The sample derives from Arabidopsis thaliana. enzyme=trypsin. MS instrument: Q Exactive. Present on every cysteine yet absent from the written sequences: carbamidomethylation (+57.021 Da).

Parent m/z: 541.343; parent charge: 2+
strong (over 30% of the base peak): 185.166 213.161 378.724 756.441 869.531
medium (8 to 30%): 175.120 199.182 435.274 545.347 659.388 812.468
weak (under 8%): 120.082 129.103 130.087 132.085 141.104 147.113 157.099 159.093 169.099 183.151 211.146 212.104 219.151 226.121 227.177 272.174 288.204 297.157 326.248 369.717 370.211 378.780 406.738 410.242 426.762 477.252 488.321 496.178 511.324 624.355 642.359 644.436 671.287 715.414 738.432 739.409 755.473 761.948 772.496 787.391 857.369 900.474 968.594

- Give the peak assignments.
  175.12 (y1), 183.15 (int LP-CO), 185.17 (a2), 199.18 (int IL-CO), 211.15 (int LP), 212.10 (int PN), 213.16 (b2), 227.18 (int IL), 288.20 (y2), 326.25 (b3), 369.72 (y7-H2O++), 370.21 (y7-NH3++), 378.72 (y7++), 488.32 (y4), 545.35 (y5), 642.36 (y6-NH3), 659.39 (y6), 738.43 (y7-H2O), 739.41 (y7-NH3), 756.44 (y7), 869.53 (y8), 968.59 (y9)

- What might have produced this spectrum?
  1. LVLPNGSILR [very high]